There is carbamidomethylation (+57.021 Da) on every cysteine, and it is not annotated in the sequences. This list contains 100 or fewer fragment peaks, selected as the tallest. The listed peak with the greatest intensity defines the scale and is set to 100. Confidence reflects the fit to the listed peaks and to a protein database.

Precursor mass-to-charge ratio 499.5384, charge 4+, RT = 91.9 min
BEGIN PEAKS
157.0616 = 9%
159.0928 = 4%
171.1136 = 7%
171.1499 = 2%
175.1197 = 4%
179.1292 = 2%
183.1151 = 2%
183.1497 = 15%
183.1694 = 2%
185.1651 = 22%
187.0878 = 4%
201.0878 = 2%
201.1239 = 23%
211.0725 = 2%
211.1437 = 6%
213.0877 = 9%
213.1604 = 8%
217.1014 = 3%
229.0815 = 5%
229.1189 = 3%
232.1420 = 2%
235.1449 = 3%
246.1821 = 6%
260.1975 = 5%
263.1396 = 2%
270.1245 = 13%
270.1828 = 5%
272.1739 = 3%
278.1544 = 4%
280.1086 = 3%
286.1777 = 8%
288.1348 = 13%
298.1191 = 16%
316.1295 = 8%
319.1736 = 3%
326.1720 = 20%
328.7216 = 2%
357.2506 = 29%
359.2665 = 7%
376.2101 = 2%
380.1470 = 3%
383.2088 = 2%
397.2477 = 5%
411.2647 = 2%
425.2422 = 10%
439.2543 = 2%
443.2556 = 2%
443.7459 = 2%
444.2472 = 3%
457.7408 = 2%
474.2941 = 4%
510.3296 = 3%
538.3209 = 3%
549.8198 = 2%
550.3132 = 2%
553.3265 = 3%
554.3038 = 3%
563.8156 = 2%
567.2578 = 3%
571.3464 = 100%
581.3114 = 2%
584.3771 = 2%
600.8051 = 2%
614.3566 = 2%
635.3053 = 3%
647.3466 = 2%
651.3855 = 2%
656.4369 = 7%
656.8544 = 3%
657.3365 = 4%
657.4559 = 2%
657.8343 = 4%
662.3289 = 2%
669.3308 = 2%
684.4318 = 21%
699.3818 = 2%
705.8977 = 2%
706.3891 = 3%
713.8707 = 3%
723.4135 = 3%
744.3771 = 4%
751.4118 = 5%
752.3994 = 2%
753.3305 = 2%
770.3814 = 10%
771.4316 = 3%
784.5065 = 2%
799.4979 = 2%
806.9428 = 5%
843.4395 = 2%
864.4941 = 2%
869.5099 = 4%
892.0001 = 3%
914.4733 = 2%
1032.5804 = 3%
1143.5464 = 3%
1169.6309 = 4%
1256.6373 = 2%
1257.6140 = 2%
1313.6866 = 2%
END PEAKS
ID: VLGLSDKIHYVADNIPIK
ID confidence: 99%
Formula: C92H151N23O26
Theoretical neutral mass: 1994.1201 Da
Explained intensity: 17%
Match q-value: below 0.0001
Protein match: Transferrin (692564, O97158)
Precursor neutral mass: 1994.124 Da
Order not shown by the fragments: V1-L2, S5-D6, K7-I8, V11-D13, N14-I15, I17-K18
Fragment assignments: [(260.1975, "y(2)"), (357.2506, "y(3)"), (179.1292, "y(3)(2+)"), (584.3771, "y(5)"), (869.5099, "y(8)"), (1032.5804, "y(9)"), (1169.6309, "y(10)"), (705.8977, "y(12)(2+)"), (806.9428, "y(14)(2+)"), (892.0001, "y(16)(2+)"), (213.1604, "b(2)"), (270.1828, "b(3)"), (563.8156, "b(10)(2+)"), (376.2101, "b(10)(3+)"), (706.3891, "b(13)(2+)"), (185.1651, "a(2)")]

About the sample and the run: Source species: Bombyx mori. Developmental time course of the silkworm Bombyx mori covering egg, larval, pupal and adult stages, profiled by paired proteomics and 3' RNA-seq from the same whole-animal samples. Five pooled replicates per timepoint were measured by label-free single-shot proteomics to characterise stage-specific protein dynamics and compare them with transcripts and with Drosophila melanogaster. Experimental condition: material: whole animal; time: pupa, day 3 post-pupation; stage: pupa. Digestion was done with trypsin. Spectra were acquired by HCD fragmentation; the instrument was Orbitrap Exploris 480.